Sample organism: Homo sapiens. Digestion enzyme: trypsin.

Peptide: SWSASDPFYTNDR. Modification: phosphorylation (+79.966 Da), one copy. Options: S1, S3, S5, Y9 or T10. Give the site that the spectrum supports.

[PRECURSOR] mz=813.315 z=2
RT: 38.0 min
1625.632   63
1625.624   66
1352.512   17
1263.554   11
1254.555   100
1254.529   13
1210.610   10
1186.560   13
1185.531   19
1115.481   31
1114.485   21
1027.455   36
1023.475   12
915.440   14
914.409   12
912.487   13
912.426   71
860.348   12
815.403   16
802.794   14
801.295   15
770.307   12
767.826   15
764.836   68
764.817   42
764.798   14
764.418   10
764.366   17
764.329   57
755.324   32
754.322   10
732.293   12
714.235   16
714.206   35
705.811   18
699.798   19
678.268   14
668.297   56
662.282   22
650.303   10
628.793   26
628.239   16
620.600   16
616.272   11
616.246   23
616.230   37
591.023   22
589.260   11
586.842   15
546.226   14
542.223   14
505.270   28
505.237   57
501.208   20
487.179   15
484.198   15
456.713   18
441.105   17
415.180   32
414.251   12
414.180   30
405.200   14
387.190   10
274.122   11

The assignment to S3 agrees with b2 at 274.122 and y11 at 1352.512, while the assignment to S1 does not. Ion(s) y9 at 1114.485 and y10 at 1185.531: match for S3, no match for S5. It is S3, and not Y9, that fits y5 at 668.297, y7 at 912.426 and y8 at 1027.455. The peptide is SWS(ph)ASDPFYTNDR, with the modification on S3.

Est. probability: 95%
Peak labels:
mz,ion
912.426,y7
1625.632,parent
505.237,y4
764.329,parent-H3PO4(2+)
668.297,y5
616.230,b6-H3PO4
1027.455,y8
714.206,b6
414.180,b4-H3PO4
1114.485,y9
501.208,b5-H3PO4
1185.531,y10
456.713,y7(2+)
441.105,int(S(ph)ASD)
1352.512,y11
1254.529,y11-H3PO4
860.348,b8-H3PO4
274.122,b2